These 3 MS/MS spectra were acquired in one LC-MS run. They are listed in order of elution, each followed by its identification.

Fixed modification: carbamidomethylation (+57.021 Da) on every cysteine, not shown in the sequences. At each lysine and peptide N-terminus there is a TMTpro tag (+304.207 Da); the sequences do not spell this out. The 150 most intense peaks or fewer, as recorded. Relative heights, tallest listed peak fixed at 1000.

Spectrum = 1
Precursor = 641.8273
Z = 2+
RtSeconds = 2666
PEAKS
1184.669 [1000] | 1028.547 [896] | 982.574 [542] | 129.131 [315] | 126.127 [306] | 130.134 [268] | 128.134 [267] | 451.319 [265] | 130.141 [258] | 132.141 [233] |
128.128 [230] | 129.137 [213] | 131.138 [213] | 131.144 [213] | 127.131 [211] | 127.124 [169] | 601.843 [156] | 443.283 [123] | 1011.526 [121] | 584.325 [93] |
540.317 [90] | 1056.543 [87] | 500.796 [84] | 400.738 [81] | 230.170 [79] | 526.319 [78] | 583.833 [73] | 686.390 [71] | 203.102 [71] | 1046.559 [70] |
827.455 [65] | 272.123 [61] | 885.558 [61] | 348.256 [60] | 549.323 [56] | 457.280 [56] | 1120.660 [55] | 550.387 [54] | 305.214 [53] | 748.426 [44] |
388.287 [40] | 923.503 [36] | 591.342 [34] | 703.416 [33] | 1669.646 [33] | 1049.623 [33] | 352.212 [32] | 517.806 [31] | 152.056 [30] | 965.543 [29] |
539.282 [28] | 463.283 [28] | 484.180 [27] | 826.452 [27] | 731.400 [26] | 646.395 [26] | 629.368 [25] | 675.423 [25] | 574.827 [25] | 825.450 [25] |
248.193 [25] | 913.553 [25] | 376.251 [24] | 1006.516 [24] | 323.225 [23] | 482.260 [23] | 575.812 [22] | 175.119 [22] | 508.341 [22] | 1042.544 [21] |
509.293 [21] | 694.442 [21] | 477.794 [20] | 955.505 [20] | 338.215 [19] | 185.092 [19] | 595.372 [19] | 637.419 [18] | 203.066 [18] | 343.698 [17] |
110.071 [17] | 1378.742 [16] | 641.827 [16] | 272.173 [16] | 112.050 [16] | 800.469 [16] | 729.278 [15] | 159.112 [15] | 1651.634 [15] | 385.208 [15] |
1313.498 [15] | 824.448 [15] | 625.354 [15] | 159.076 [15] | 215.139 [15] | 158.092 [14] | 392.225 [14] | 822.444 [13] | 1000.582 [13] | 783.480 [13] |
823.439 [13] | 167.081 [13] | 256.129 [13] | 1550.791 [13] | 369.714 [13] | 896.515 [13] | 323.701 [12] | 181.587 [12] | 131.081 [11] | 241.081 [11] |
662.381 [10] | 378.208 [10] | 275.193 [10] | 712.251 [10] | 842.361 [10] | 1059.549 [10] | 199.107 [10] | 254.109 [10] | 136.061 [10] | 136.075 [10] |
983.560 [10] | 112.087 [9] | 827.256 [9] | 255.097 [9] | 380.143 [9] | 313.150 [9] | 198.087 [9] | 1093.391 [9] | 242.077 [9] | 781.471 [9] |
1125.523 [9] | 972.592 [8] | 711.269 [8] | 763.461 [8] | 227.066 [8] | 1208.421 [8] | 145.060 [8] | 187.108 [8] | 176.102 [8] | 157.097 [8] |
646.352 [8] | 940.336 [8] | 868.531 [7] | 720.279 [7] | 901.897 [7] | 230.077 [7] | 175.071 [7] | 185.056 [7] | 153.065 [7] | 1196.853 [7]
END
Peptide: RANGPLS[+79.9663]PS, 95%
Peak labels: 112.087 = R-NH3 immonium | 126.127 = reporter ion | 127.124 = reporter ion | 127.131 = reporter ion | 128.128 = reporter ion | 128.134 = reporter ion | 129.131 = reporter ion | 129.137 = reporter ion | 130.134 = reporter ion | 130.141 = reporter ion | 131.138 = reporter ion | 131.144 = reporter ion | 132.141 = reporter ion | 185.092 = y2-H2O | 203.102 = y2 | 272.123 = y3-H3PO4 | 305.214 = intact tag | 343.698 = b4-NH3^2 | 352.212 = b4^2 | 385.208 = y4-H3PO4 | 392.225 = b5-NH3^2 | 400.738 = b5^2 | 457.280 = b6^2 | 482.260 = y5-H3PO4 | 539.282 = y6-H3PO4 | 540.317 = b8-H3PO4^2 | 629.368 = b3-NH3 | 641.827 = p^2 | 646.395 = b3 | 675.423 = a4 | 686.390 = b4-NH3 | 703.416 = b4 | 800.469 = b5 | 885.558 = a6 | 913.553 = b6 | 982.574 = b7-H3PO4

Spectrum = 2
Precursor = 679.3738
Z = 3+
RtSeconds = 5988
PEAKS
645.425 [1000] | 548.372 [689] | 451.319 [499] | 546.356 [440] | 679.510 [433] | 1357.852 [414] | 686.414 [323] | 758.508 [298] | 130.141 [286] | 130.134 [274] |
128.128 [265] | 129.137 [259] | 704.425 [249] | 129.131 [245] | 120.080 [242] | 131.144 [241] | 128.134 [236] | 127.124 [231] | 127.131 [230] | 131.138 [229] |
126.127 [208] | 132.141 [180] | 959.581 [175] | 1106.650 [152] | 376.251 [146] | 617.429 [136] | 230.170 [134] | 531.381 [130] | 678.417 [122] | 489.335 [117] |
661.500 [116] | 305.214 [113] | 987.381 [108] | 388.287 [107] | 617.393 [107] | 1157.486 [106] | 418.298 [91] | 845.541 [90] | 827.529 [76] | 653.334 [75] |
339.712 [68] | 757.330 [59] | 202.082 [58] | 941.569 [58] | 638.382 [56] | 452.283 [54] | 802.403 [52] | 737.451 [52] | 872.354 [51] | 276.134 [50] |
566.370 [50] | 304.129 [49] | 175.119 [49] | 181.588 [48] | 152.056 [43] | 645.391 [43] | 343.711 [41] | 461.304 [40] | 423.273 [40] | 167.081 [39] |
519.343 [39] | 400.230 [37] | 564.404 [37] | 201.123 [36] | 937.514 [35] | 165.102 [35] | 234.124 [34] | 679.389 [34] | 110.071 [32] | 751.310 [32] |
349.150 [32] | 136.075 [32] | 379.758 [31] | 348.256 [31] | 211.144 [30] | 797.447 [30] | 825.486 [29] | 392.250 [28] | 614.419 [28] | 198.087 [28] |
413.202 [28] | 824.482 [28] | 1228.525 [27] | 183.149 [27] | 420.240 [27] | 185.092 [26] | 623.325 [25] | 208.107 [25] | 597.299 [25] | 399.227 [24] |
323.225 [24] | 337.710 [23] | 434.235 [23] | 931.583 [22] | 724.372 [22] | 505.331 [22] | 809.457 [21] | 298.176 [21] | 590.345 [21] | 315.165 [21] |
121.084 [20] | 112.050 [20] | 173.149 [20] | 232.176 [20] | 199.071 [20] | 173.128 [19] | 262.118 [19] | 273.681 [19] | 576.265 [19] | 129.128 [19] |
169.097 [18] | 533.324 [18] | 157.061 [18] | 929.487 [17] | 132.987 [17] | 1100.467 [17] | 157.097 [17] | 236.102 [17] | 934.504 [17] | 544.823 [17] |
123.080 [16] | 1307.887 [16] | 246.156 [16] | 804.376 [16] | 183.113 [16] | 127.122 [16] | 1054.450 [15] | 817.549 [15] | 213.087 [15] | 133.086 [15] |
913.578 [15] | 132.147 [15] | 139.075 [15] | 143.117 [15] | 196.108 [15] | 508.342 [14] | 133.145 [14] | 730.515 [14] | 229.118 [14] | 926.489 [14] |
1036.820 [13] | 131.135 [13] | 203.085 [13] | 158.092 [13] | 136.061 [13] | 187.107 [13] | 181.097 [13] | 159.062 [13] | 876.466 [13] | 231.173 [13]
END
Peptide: ALGVISNFQSS[+79.9663]PK, 90%; ALGVISNFQS[+79.9663]SPK, 5%
Peak labels (best match): 120.080 = F immonium | 121.084 = F immonium iso1 | 126.127 = reporter ion | 127.122 = reporter ion | 127.124 = reporter ion | 127.131 = reporter ion | 128.128 = reporter ion | 128.134 = reporter ion | 129.128 = reporter ion | 129.131 = reporter ion | 129.137 = reporter ion | 130.134 = reporter ion | 130.141 = reporter ion | 131.135 = reporter ion | 131.138 = reporter ion | 131.144 = reporter ion | 132.141 = reporter ion | 132.147 = reporter ion | 133.145 = reporter ion | 157.097 = int GV | 173.128 = int IS-CO | 183.113 = int IS-H2O | 201.123 = int IS | 202.082 = int SN | 203.085 = int SN iso1 | 234.124 = int NF-CO | 262.118 = int NF | 276.134 = int FQ | 305.214 = intact tag | 315.165 = int ISN | 348.256 = a1 | 349.150 = int SNF | 376.251 = b1 | 451.319 = y1 | 489.335 = b2 | 546.356 = b3 | 548.372 = y2 | 617.393 = y3-H3PO4 | 617.429 = a4 | 645.425 = b4 | 704.425 = y4-H3PO4 | 730.515 = a5 | 758.508 = b5 | 802.403 = y4 | 817.549 = a6 | 827.529 = b6-H2O | 845.541 = b6 | 931.583 = a7 | 941.569 = b7-H2O | 959.581 = b7 | 1106.650 = b8

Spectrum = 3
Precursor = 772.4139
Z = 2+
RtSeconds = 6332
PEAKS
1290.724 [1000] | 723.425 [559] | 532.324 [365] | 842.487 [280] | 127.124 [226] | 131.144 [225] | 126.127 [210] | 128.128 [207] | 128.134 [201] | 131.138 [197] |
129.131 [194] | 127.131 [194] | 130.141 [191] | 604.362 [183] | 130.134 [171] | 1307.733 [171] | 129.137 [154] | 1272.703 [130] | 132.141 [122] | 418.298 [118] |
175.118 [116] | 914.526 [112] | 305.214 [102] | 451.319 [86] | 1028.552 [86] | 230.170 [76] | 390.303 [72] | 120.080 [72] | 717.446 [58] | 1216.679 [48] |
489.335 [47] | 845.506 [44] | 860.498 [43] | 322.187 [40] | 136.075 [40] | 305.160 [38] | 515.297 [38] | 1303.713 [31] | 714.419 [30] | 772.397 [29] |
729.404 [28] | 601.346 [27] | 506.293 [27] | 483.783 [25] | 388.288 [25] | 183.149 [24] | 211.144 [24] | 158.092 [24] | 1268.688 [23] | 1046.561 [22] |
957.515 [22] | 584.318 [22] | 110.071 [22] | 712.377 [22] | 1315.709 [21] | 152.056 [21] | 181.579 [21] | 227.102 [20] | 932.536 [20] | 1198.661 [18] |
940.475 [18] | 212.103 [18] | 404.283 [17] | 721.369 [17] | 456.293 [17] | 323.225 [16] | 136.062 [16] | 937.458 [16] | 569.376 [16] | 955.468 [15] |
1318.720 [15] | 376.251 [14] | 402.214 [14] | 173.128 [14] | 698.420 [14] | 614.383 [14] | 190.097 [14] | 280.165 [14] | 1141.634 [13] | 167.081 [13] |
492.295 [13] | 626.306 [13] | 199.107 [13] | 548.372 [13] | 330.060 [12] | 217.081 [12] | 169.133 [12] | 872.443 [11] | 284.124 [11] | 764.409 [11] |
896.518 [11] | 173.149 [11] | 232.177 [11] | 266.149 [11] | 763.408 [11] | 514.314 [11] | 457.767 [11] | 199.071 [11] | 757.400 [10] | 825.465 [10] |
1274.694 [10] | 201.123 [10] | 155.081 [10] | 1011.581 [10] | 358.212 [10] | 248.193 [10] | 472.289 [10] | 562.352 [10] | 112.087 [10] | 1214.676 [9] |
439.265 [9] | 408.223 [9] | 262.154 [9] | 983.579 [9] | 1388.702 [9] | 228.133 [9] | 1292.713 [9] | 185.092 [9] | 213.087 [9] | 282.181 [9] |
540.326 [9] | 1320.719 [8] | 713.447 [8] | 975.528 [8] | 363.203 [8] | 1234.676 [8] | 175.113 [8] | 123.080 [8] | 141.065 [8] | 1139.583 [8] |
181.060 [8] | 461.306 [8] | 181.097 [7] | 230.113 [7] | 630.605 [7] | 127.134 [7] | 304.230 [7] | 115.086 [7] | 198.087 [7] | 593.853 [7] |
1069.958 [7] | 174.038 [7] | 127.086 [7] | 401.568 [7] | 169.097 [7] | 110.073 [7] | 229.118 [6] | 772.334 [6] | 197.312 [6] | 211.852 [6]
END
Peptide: IADLQS[+79.9663]PLFR, 99%
Peak labels: 112.087 = R-NH3 immonium | 120.080 = F immonium | 126.127 = reporter ion | 127.124 = reporter ion | 127.131 = reporter ion | 127.134 = reporter ion | 128.128 = reporter ion | 128.134 = reporter ion | 129.131 = reporter ion | 129.137 = reporter ion | 130.134 = reporter ion | 130.141 = reporter ion | 131.138 = reporter ion | 131.144 = reporter ion | 132.141 = reporter ion | 158.092 = y1-NH3 | 175.118 = y1 | 183.149 = int PL-CO | 201.123 = int DL-CO | 211.144 = int PL | 229.118 = int DL | 305.160 = y2-NH3 | 305.214 = intact tag | 322.187 = y2 | 358.212 = int PLF | 390.303 = a1 | 418.298 = b1 | 489.335 = b2 | 514.314 = y4-H2O | 515.297 = y4-NH3 | 532.324 = y4 | 601.346 = y5-H3PO4 | 604.362 = b3 | 717.446 = b4 | 723.425 = p-H3PO4^2 | 729.404 = y6-H3PO4 | 763.408 = p-H2O^2 | 842.487 = y7-H3PO4 | 845.506 = b5 | 914.526 = b6-H3PO4 | 957.515 = y8-H3PO4 | 1011.581 = b7-H3PO4 | 1028.552 = y9-H3PO4

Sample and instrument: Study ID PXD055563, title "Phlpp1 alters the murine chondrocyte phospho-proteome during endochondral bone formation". The biological source of the sample is Mus musculus. Recorded for this sample: material: chondrocytes; extract: phosphopeptide enriched (Fe-NTA); fraction: 03. The digestion used trypsin. MS used: Orbitrap Fusion Lumos.